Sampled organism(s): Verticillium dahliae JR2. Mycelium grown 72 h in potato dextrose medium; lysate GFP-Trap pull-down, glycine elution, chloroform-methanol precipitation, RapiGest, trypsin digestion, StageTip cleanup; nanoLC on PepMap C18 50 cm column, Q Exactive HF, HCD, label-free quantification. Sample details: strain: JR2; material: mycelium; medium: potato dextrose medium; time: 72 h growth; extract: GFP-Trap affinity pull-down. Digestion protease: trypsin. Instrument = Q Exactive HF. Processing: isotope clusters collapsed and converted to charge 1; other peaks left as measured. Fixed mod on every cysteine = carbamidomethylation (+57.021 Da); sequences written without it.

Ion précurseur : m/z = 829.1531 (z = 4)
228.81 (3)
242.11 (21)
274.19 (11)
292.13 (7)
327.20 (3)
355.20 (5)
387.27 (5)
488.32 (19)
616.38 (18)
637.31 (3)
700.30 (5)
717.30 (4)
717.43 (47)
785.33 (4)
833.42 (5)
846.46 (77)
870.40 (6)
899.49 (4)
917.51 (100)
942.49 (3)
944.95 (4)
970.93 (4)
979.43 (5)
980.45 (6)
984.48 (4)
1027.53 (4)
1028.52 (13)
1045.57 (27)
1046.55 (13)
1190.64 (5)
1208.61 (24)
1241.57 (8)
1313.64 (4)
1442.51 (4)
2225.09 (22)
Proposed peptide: ATSISGESDQLGLGGRDENAFYQAETQTLVR
Certainty: probable, 90%
Elemental formula: C139H221N41O53
Theoretical neutral mass: 3312.5858 Da
Error: -0.8 ppm
Bond coverage: 10 of 30
Measured neutral mass: 3312.583 Da
Order not fixed by the main ion series: A1-L11, G12-F21, V30-R31
Fragment matches: 242.11: b3-H2O | 274.19: y2 | 292.13: internal YQ | 355.20: b4-H2O | 387.27: y3 | 488.32: y4 | 616.38: y5 | 717.43: y6 | 846.46: y7 | 899.49: y8-H2O | 917.51: y8 | 970.93: b20-H2O^2 | 1028.52: y9-NH3 | 1045.57: y9 | 1208.61: y10 | 2225.09: y20